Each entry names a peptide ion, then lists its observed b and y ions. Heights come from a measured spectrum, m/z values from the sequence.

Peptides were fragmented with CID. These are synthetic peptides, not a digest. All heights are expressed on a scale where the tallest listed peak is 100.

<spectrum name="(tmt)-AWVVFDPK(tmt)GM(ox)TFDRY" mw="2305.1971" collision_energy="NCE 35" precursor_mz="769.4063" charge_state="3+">
<m_z>301.207 338.182 487.287 586.355 600.278 680.350 685.423 701.325 729.929 737.864 832.492 910.466 947.519 985.018 1003.506 1044.572</m_z>
<I>1 5 4 6 1 100 5 4 1 1 3 1 90 9 3 1</I>
<label>"b1" "y2" "b2" "b3" "y4" "y9++" "b4" "y5" "b9++" "y10++" "b5" "y13++" "b6" "b13++" "y14++" "b7"</label>
</spectrum>

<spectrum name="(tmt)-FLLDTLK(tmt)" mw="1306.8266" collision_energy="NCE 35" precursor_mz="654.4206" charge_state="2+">
<m_z>376.276 377.239 489.360 490.323 590.407 603.407 705.434 718.434 818.518 819.481 931.603 932.565</m_z>
<I>29 33 14 37 100 29 39 98 39 17 37 18</I>
<label>"y1" "b1" "y2" "b2" "y3" "b3" "y4" "b4" "y5" "b5" "y6" "b6"</label>
</spectrum>

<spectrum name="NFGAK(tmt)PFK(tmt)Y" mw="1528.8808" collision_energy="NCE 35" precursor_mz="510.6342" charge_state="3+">
<m_z>182.081 262.119 319.140 343.707 374.221 390.177 392.234 422.748 496.282 539.339 570.863 606.381 634.892 674.911 686.407 708.426 747.435 783.460</m_z>
<I>8 23 8 2 100 9 35 4 25 3 30 6 85 8 4 3 16 90</I>
<label>"y1" "b2" "b3" "y3++" "b5++" "b4" "y4++" "b6++" "b7++" "y2" "y5++" "y6++" "y7++" "b8++" "y3" "y8++" "b5" "y4"</label>
</spectrum>

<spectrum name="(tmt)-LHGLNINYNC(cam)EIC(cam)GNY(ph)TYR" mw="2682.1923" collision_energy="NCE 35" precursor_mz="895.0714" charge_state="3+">
<m_z>325.713 338.182 343.254 382.734 398.655 427.166 439.230 480.313 496.298 507.181 537.335 563.723 577.830 628.244 634.851 650.419 682.260 708.260 714.866 764.462 765.281 779.388 796.303 835.930 846.813 853.324 877.546 903.834 915.945 944.456 960.376 991.589 1001.477 1013.355 1017.398 1073.940 1102.450 1122.992 1126.439 1154.652 1170.980 1173.516 1255.481 1268.695 1415.512 1428.726 1529.555 1557.768 1670.852 1692.618</m_z>
<I>1 3 7 12 1 3 17 8 20 6 6 9 23 4 17 16 18 11 21 24 18 84 26 100 31 85 81 11 30 12 5 24 30 52 6 5 7 19 32 21 6 11 26 15 9 2 8 3 3 3</I>
<label>"b4++" "y2" "b1" "b5++" "y5++" "y6++" "y3" "b2" "b7++" "y7++" "b3" "y8++" "b8++" "y9++" "b9++" "b4" "y4" "y10++" "b10++" "b5" "y11++" "b11++" "y5" "b12++" "y12++" "y6" "b6" "y13++" "b13++" "b14++" "y14++" "b7" "b15++" "y7" "y15++" "y16++" "y17++" "b16++" "y8" "b8" "y18++" "b17++" "y9" "b9" "y10" "b10" "y11" "b11" "b12" "y12"</label>
</spectrum>

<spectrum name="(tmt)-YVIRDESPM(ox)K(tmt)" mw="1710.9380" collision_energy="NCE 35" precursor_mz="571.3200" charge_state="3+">
<m_z>376.276 438.761 503.282 546.798 620.364 707.396</m_z>
<I>33 67 100 33 33 33</I>
<label>"y1" "b5++" "b6++" "b7++" "y3" "y4"</label>
</spectrum>

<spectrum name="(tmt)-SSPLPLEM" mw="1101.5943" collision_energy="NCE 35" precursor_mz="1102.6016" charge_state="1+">
<m_z>317.202 404.234 489.238 501.287 602.322 614.371 699.375 711.424 786.407 824.508 953.551</m_z>
<I>5 27 24 6 4 100 8 5 5 25 33</I>
<label>"b1" "b2" "y4" "b3" "y5" "b4" "y6" "b5" "y7" "b6" "b7"</label>
</spectrum>

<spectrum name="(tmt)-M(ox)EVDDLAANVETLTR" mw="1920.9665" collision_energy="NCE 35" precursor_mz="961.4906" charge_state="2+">
<m_z>490.298 720.344 835.370 1087.611 1202.638</m_z>
<I>20 20 40 100 80</I>
<label>"y4" "b4" "b5" "y10" "y11"</label>
</spectrum>

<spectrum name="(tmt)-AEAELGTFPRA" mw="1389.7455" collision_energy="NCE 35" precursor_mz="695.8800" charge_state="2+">
<m_z>301.207 343.209 430.250 490.277 501.287 591.325 630.330 648.346 651.356 743.414 761.430 800.435 890.473 901.483 961.510 1048.551 1090.553</m_z>
<I>25 15 52 12 27 12 100 32 73 32 80 20 20 43 55 35 27</I>
<label>"b1" "y3" "b2" "y4" "b3" "y5" "b4" "y6" "b10++" "b5" "y7" "b6" "y8" "b7" "y9" "b8" "y10"</label>
</spectrum>

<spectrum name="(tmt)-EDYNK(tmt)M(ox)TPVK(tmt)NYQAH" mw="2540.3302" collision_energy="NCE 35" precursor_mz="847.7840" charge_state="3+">
<m_z>355.172 359.213 474.240 518.236 544.806 554.806 593.333 628.323 632.279 637.303 643.856 678.847 717.374 751.346 776.908 896.003 953.024 955.537 989.537 1012.558 1034.556 1088.605 1092.070 1094.090 1108.604 1158.119 1185.658 1193.638 1286.705 1356.687</m_z>
<I>2 10 40 5 3 9 16 12 14 7 3 24 3 88 14 7 5 10 14 24 43 7 24 9 2 36 36 100 3 5</I>
<label>"y3" "b1" "b2" "y4" "y7++" "b5++" "y8++" "b6++" "y5" "b3" "y9++" "b7++" "y10++" "b4" "b9++" "y11++" "y12++" "b10++" "y6" "b11++" "y13++" "y7" "y14++" "b12++" "b5" "b13++" "y8" "b14++" "y9" "b7"</label>
</spectrum>

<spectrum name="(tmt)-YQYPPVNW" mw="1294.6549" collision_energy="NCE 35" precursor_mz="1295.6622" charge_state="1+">
<m_z>393.234 515.261 521.292 612.314 684.355 775.377 781.408 878.461 903.436 977.529 1091.572</m_z>
<I>6 4 41 88 100 11 13 2 2 50 77</I>
<label>"b1" "y4" "b2" "y5" "b3" "y6" "b4" "b5" "y7" "b6" "b7"</label>
</spectrum>

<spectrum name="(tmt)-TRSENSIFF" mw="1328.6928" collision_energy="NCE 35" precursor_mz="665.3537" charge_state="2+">
<m_z>313.155 352.200 409.222 452.738 487.319 500.248 509.280 574.351 582.814 904.469 1017.553</m_z>
<I>5 1 1 7 2 5 12 2 100 2 8</I>
<label>"y2" "b4++" "b5++" "b6++" "b2" "y8++" "b7++" "b3" "b8++" "b6" "b7"</label>
</spectrum>

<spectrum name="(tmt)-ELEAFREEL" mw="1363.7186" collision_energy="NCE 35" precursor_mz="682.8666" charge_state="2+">
<m_z>359.213 382.701 472.297 488.277 503.764 546.288 552.798 601.339 617.319 672.377 693.357 764.394 819.445 893.436 975.546 1006.520</m_z>
<I>13 2 9 31 2 6 17 28 100 14 3 20 12 9 10 13</I>
<label>"b1" "y6++" "b2" "b6++" "y8++" "y4" "b7++" "b3" "b8++" "b4" "y5" "y6" "b5" "y7" "b6" "y8"</label>
</spectrum>